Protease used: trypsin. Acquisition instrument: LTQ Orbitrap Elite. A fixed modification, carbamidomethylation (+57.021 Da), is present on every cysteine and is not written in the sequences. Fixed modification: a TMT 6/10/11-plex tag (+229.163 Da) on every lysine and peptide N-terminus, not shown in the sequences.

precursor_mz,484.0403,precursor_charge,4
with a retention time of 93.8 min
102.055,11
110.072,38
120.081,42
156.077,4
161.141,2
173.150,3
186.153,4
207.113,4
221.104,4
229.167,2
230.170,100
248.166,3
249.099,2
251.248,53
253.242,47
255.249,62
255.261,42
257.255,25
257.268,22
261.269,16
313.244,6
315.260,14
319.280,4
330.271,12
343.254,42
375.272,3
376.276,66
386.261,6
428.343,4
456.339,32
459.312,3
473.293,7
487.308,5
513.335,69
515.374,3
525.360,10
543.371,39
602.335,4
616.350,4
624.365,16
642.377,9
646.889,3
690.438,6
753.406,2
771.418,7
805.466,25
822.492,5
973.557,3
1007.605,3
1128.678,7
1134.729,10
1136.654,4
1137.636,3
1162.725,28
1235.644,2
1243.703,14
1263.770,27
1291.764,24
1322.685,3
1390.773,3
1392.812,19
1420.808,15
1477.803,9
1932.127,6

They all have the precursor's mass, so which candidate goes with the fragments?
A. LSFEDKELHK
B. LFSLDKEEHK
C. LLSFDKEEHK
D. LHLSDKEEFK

C

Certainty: confident
Fragment annotation:
Imm-E	102.06
Imm-H	110.07
Imm-F	120.08
intact tag	230.17
a1	315.26
b1	343.25
y1	376.28
a2	428.34
b2	456.34
internal KE-CO	459.31
internal DK	473.29
internal KE	487.31
y2	513.34
a3	515.37
b3-H2O	525.36
b3	543.37
internal DKE	602.34
internal KEE	616.35
y3-H2O	624.37
y3	642.38
b4	690.44
y4-H2O	753.41
y4	771.42
b5	805.47
y5	1128.68
a6	1134.73
b6	1162.73
y6	1243.70
a7	1263.77
b7	1291.76
y7	1390.77
a8	1392.81
b8	1420.81
y8	1477.80